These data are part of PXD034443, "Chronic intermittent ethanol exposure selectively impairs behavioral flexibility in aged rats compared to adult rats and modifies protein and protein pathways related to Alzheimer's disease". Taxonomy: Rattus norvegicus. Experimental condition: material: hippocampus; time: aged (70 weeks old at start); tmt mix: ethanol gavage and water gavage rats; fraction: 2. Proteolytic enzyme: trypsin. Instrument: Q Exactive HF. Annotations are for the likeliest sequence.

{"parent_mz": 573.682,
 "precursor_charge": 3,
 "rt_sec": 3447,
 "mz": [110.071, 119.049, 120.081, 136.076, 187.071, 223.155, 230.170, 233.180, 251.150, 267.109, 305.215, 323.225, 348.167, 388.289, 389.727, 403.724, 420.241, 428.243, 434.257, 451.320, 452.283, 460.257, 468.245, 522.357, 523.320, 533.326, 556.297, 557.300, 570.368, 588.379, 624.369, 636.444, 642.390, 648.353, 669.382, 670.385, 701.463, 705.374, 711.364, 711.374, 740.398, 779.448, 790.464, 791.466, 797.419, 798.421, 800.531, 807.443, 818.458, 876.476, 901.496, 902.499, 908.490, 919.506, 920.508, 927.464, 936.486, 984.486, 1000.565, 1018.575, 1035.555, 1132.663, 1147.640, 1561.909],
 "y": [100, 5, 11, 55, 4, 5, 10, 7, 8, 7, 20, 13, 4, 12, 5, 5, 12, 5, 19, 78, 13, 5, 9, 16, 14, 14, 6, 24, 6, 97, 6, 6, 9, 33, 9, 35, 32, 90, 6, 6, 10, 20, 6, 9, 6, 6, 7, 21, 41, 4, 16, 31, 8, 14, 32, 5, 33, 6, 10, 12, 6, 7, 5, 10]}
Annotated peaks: 110.071 -> imm. H | 588.379 -> y2 | 705.374 -> b4 | 451.320 -> y1 | 818.458 -> b5 | 648.353 -> b3 | 701.463 -> y3 | 305.215 -> whole tag | 434.257 -> b1 | 901.496 -> b6-H2O | 533.326 -> b2 | 919.506 -> b6 | 1018.575 -> b7 | 1000.565 -> b7-H2O | 251.150 -> internal-LH | 800.531 -> y4 | 790.464 -> a5 | 570.368 -> y2-H2O | 223.155 -> internal-LH-CO
Assignment: (tmtpro)-EVN(deam)GITVLHK(tmtpro)
ID confidence: 0.99
Mods: a TMTpro tag on the N-terminus, deamidation on N3 and a TMTpro tag on K10; Chemical formula: C65[13C]14H133N15[15N]4O22; Monoisotopic mass: 1718.0224 Da; Explained intensity: 53%; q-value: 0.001; Source protein: MAGUK p55 subfamily member 3 (Mpp3, O88954); Residues: 185-194; Observed mass: 1718.024 Da